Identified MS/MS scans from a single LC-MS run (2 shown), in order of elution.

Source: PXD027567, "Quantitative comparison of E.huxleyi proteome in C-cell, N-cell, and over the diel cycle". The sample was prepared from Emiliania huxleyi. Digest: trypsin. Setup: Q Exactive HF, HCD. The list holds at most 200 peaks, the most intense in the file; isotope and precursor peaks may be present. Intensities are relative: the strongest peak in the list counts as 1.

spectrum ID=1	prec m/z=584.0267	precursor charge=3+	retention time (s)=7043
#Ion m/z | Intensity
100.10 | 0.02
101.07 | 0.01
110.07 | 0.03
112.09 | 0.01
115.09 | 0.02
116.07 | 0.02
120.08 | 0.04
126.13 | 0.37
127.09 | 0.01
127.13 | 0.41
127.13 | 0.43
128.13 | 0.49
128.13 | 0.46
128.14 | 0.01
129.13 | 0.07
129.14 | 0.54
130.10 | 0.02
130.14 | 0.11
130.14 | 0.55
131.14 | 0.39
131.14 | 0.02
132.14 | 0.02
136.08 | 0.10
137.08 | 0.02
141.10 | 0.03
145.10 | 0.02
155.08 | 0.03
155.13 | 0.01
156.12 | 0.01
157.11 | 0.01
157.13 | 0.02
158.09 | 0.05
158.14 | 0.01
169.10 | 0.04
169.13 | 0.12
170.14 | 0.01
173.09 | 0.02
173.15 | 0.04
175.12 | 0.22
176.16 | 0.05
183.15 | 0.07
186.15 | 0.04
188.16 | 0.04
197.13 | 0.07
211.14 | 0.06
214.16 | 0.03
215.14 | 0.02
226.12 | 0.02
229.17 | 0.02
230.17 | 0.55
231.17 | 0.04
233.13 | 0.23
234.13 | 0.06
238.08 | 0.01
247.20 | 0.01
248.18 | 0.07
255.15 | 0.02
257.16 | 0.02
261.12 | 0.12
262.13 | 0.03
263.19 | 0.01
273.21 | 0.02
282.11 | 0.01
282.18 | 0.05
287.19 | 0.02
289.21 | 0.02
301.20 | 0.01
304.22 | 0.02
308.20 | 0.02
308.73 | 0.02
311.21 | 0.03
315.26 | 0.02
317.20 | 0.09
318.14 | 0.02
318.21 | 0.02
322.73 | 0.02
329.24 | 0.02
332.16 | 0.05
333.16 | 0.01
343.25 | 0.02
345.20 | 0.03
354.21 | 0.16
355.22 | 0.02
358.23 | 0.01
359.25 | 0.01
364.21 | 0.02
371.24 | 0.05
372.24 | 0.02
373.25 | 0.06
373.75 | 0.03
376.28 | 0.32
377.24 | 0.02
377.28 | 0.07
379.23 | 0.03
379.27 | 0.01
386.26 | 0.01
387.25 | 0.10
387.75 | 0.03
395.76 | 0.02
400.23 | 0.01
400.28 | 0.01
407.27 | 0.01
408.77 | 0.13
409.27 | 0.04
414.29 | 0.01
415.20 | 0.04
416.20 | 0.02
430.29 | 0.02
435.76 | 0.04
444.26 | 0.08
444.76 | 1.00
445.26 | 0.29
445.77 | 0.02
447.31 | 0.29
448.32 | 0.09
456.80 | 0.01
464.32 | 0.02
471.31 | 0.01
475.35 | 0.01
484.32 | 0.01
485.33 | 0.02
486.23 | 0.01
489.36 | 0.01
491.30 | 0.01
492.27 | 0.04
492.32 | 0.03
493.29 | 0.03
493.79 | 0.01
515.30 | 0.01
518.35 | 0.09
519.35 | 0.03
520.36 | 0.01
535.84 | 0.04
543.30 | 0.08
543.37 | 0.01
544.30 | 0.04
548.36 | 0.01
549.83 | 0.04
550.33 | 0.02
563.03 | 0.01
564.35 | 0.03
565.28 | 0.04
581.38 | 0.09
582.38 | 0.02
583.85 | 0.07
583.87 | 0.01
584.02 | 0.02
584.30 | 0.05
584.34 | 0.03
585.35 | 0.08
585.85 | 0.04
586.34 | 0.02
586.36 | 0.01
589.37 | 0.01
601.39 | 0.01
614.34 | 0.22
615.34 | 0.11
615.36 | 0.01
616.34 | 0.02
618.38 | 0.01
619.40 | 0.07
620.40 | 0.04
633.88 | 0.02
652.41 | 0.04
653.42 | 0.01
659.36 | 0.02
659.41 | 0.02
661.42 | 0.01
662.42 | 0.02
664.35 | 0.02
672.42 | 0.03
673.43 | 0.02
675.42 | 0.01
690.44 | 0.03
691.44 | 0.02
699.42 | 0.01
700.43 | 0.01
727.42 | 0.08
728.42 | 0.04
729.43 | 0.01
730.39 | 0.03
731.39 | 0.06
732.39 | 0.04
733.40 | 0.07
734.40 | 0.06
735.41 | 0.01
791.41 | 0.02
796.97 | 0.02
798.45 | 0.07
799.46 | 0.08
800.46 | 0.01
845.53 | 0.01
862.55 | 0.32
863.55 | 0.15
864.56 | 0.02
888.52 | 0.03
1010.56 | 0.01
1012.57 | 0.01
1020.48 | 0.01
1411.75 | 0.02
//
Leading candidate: (+229.16)-GK(+229.16)EDPLAPLPVR - almost certain, 99%
Chemical formula: C74[13C]8H138N18[15N]2O21; Calculated monoisotopic mass: 1749.0554 Da; Observed mass: 1749.058 Da
Annotation: b4²⁺ at 444.76, intact tag at 230.17, reporter at 130.14, reporter at 129.14, reporter at 128.13, reporter at 128.13, reporter at 127.13, reporter at 127.13, reporter at 131.14, reporter at 126.13, y8 at 862.55, b4²⁺ 13C at 445.26, y1 at 175.12, y3-NH3 at 354.21, y8 13C at 863.55, reporter at 130.14, b3²⁺ at 387.25, y5 at 581.38, reporter at 129.13, y3 at 371.24, y1-NH3 at 158.09, int PLA at 282.18, b6²⁺ at 549.83, y6 at 652.41, b4-H2O²⁺ at 435.76, intact tag 13C at 231.17, b5²⁺ at 493.29, int PLAP at 379.23, b3²⁺ 13C at 387.75, y5-NH3 at 564.35, int PLAPL at 492.32, b4 at 888.52, y3-NH3 13C at 355.22, reporter at 131.14, precursor³⁺ at 584.02, b8²⁺ at 633.88, y5 13C at 582.38, int PLP at 308.20, b1 at 287.19, b4²⁺ 13C2 at 445.77, b6²⁺ 13C at 550.33, y3 13C at 372.24, y8 13C2 at 864.56, b2²⁺ at 322.73, reporter 13C at 132.14, y2-NH3 at 257.16, imm. R-NH3 at 112.09, reporter at 128.14, b5²⁺ 13C at 493.79, y8-NH3 at 845.53, y4 at 484.32, y1-H2O at 157.11, y6 13C at 653.42, int PLPV at 407.27, int PLAPLP at 589.37

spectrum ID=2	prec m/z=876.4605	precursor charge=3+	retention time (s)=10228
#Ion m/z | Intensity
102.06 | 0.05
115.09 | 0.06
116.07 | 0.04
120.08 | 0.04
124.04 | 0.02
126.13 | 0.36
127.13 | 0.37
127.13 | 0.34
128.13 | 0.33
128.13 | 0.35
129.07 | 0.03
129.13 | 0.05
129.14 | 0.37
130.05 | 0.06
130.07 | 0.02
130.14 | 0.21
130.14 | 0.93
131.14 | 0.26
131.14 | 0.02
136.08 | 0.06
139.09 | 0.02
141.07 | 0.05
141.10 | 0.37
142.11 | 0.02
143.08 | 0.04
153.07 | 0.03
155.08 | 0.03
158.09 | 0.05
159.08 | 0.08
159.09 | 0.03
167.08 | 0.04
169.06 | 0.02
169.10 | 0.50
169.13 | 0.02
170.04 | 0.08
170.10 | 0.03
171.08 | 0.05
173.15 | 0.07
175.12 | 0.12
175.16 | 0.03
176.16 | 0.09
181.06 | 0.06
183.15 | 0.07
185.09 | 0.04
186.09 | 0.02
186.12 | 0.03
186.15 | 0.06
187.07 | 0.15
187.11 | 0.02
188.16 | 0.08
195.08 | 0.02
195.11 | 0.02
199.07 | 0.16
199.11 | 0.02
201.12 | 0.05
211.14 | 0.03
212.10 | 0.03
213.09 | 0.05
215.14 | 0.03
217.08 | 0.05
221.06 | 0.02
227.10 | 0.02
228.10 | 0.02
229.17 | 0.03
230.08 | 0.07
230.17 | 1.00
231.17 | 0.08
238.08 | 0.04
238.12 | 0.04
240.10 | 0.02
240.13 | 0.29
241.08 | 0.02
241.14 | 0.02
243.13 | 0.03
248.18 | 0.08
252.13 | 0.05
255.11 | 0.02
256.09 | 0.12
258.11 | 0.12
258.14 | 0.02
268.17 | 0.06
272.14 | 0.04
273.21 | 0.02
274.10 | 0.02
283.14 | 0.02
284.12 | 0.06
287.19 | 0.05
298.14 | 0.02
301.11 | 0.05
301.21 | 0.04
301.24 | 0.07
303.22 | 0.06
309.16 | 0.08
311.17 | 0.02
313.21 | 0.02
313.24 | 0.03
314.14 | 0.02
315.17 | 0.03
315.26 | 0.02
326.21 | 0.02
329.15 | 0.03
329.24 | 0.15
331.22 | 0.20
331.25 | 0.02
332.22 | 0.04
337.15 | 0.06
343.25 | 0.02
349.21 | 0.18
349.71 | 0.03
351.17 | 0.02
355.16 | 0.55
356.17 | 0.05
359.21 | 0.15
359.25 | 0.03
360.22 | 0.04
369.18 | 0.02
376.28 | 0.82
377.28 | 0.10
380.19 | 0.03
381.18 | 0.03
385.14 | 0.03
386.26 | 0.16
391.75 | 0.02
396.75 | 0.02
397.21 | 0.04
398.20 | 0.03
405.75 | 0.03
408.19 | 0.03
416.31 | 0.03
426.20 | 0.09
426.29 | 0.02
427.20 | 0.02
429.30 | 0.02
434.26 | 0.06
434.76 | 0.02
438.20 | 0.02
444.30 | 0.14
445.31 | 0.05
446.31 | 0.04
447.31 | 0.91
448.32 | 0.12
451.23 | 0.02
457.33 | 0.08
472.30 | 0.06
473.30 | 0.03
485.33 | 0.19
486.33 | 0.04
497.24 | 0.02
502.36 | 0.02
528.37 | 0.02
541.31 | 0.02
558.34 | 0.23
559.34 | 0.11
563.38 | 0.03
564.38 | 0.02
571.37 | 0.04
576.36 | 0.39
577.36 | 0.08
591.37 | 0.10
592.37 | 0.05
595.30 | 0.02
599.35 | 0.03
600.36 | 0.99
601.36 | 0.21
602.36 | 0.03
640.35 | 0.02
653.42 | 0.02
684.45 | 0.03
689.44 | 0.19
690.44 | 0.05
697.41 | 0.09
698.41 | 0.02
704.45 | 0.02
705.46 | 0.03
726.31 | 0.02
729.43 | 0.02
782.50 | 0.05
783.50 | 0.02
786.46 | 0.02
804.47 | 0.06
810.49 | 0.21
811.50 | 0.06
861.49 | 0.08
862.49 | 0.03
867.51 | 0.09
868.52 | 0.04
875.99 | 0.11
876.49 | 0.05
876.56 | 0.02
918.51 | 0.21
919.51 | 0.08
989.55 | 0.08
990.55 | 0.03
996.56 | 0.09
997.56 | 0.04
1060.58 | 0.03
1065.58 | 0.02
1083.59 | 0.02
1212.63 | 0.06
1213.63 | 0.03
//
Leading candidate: (+229.16)-VGVDPLGESEPAADAAGGDLEAK(+229.16) as its M+1 isotope - almost certain, 99%
Chemical formula: C107[13C]8H186N26[15N]2O41; Calculated monoisotopic mass: 2625.3539 Da; Observed mass: 2626.360 Da (M+1 peak)
Annotation: intact tag at 230.17, b4 at 600.36, reporter at 130.14, y2 at 447.31, y1 at 376.28, int PAAD at 355.16, int PA at 169.10, y3 at 576.36, int PA-CO at 141.10, reporter at 129.14, reporter at 127.13, reporter at 126.13, reporter at 128.13, reporter at 127.13, reporter at 128.13, int PAA at 240.13, reporter at 131.14, b6 at 810.49, y7 at 918.51, b4 13C at 601.36, reporter at 130.14, b3 at 485.33, y4 at 689.44, int ES-H2O at 199.07, b2 at 386.26, int GE at 187.07, b1 at 329.24, int AAD at 258.11, y2 13C at 448.32, int GES-H2O at 256.09, y1 13C at 377.28, b7 at 867.51, b5 at 697.41, b8 at 996.56, int PAADA at 426.20, int GE-CO at 159.08, y6 at 861.49, a3 at 457.33, y3 13C at 577.36, y7 13C at 919.51, y8 at 989.55, intact tag 13C at 231.17, int PL-CO at 183.15, a1 at 301.24, int GGD at 230.08, b6 13C at 811.50, y5 at 804.47, int AA-CO at 115.09, b10 at 1212.63, int PLG at 268.17, a6 at 782.50, imm. E at 102.06, int AGGD at 301.11, y4 13C at 690.44, int PAAD 13C at 356.17, reporter at 129.13, int ES at 217.08, int DP at 213.09, int AA at 143.08, b3 13C at 486.33, b8 13C at 997.56, b7 13C at 868.52, int DP-CO at 185.09, int PLGE at 397.21, int PA 13C at 170.10, y6 13C at 862.49, int LE at 243.13, int AG at 129.07, int LE-CO at 215.14, b4 13C2 at 602.36, y1-NH3 at 359.25, int PL at 211.14, int AADA at 329.15, y8 13C at 990.55, b10 13C at 1213.63, y9 at 1060.58, int PAADAA at 497.24, int EP at 227.10, int GVDP at 369.18, int PAA 13C at 241.14, a6 13C at 783.50, int PA-CO 13C at 142.11, int AGG at 186.09, b9-H2O at 1065.58, b5 13C at 698.41, reporter at 131.14, int EPA at 298.14, int PAADA 13C at 427.20, int EP-CO at 199.11, int GE-H2O at 169.06, b9 at 1083.59, int SEP at 314.14, int GES at 274.10, y5-H2O at 786.46, y2-H2O at 429.30